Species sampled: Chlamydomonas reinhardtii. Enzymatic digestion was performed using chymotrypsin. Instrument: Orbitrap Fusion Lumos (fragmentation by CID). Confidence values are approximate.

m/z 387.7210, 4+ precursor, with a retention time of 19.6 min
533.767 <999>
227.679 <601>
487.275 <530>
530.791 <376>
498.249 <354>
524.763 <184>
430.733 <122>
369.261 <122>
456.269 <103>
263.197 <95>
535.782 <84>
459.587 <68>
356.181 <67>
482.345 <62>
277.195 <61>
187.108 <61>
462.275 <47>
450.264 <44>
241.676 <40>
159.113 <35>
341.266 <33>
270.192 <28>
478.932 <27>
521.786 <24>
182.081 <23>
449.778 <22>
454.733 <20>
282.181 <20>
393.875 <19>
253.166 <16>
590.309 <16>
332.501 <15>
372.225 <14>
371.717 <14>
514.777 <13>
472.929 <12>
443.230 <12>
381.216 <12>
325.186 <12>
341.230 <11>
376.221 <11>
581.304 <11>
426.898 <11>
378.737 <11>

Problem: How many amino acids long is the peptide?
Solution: Its length is 13 residues.

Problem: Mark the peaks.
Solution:
y1 +Y 182.081
y7^2+ 454.733
y8^2+ +S 498.249
y8^3+ 332.501
y9^2+ +A 533.767
y9^3+ 356.181
y10^2+ +I 590.309
y10^3+ 393.875
y11^3+ +V 426.898
y12^3+ +R 478.932
b2 +LR 270.192
b3 +V 369.261
b4 +I 482.345
b4^2+ 241.676
b5^2+ +A 277.195
b12^3+ 456.269
y9-H2O^2+ 524.763
y10-H2O^2+ 581.304
b2-NH3 253.166
a3 341.266

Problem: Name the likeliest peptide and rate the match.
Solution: LRVIASNKDRNVY - secure

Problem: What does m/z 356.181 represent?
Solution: m/z 356.181, ion y9^3+, the last 9 residues (ASNKDRNVY), charge 3+.

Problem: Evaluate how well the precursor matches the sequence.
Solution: Compared with the calculated m/z (387.7218), the error amounts to -2.0 ppm.

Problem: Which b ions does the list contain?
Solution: b2, b3, b4, b5 and b12.